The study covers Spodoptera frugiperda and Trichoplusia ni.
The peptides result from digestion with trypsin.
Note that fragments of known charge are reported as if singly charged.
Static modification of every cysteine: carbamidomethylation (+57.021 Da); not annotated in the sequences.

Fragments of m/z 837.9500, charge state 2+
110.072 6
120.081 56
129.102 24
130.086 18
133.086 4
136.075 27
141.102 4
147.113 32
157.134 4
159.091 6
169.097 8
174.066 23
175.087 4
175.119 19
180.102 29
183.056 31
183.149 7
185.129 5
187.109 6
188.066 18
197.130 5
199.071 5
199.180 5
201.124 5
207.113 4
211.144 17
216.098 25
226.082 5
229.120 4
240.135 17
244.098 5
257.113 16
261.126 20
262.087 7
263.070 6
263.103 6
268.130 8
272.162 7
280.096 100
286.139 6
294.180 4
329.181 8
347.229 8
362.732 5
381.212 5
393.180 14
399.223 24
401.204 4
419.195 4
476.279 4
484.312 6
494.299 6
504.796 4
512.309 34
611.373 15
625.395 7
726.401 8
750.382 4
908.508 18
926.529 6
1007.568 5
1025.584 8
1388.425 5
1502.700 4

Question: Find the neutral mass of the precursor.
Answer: Taking the proton mass 1.00728 off the m/z and then multiplying by 2 gives 1673.885 Da.

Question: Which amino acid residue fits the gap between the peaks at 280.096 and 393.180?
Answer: Observed difference: 113.084. Matching residue: leucine or isoleucine (L/I). Residue mass: 113.084.

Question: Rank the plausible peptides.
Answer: IPSTLIVDSVVSALM[Oxidation]N, 99%

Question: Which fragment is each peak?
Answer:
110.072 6 ?
120.081 56 ?
129.102 24 ?
130.086 18 ?
133.086 4 ?
136.075 27 ?
141.102 4 ?
147.113 32 ?
157.134 4 ?
159.091 6 ?
169.097 8 ?
174.066 23 ?
175.087 4 ?
175.119 19 ?
180.102 29 ?
183.056 31 ?
183.149 7 a2
185.129 5 ?
187.109 6 ?
188.066 18 ?
197.130 5 ?
199.071 5 ?
199.180 5 ?
201.124 5 ?
207.113 4 ?
211.144 17 b2
216.098 25 y2-CH4SO
226.082 5 ?
229.120 4 ?
240.135 17 ?
244.098 5 ?
257.113 16 ?
261.126 20 ?
262.087 7 y2-H2O
263.070 6 y2-NH3
263.103 6 ?
268.130 8 internal PST-H2O
272.162 7 internal SAL
280.096 100 y2
286.139 6 internal PST
294.180 4 ?
329.181 8 y3-CH4SO
347.229 8 ?
362.732 5 ?
381.212 5 b4-H2O
393.180 14 y3
399.223 24 b4
401.204 4 internal VDSV
419.195 4 internal SALM[Oxidation]
476.279 4 ?
484.312 6 a5
494.299 6 b5-H2O
504.796 4 ?
512.309 34 b5
611.373 15 internal PSTLIV
625.395 7 b6
726.401 8 ?
750.382 4 ?
908.508 18 b9-H2O
926.529 6 b9
1007.568 5 b10-H2O
1025.584 8 b10
1388.425 5 ?
1502.700 4 ?

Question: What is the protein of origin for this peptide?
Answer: Methylthioribose-1-phosphate isomerase (LOC118268621, A0A9R0ECL9, Spodoptera frugiperda), residues 219 to 234; number of other genes with the same peptide: 1.

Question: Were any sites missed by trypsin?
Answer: The peptide contains none.

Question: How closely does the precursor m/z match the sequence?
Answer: The theoretical value, m/z 837.9528, yields a relative error of -3.3 ppm.